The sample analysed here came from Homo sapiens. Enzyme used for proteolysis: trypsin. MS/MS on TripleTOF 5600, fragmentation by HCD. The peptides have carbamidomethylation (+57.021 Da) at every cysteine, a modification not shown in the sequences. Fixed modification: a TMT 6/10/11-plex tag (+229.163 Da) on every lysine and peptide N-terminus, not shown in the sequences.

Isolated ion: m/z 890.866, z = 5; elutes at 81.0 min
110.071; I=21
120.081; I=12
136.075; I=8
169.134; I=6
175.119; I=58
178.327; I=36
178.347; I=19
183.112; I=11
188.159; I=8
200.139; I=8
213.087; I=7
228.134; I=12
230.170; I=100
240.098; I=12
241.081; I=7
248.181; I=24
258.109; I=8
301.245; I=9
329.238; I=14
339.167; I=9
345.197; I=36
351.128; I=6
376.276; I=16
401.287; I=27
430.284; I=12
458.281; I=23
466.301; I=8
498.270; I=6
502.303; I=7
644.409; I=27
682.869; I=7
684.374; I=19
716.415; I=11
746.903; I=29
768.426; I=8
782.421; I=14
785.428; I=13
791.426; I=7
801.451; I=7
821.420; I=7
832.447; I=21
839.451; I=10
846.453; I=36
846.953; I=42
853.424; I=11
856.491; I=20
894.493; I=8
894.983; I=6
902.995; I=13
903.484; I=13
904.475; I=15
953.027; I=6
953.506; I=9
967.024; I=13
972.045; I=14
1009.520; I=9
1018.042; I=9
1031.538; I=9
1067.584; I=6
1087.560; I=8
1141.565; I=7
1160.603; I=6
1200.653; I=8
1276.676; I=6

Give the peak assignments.
* 110.071 = immonium H
* 175.119 = y1+
* 230.170 = cleaved tag
* 301.245 = a1+
* 329.238 = b1+
* 430.284 = y4+
* 466.301 = b2+
* 498.270 = b10+++
* 644.409 = y6+
* 682.869 = b9++
* 716.415 = y11++
* 746.903 = b10++
* 782.421 = b11++
* 839.451 = y13++
* 846.453 = b12++
* 846.953 = b12++ 13C
* 853.424 = b5+
* 856.491 = y8+
* 894.493 = b13-NH3++
* 902.995 = b13++
* 953.506 = y15++
* 967.024 = b14++
* 1031.538 = b15++

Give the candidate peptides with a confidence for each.
VHEEEIRELQAQLQEQQVQVEMDMSKPDLTAALR 0.99

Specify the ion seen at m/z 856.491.
The peak at m/z 856.491 is assigned to y8+, which represents the last 8 residues (PDLTAALR), charge 1+.

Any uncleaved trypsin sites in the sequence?
Cleavage did not occur after R7; the total is 1.

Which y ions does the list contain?
y1, y4, y6, y8, y11, y13 and y15.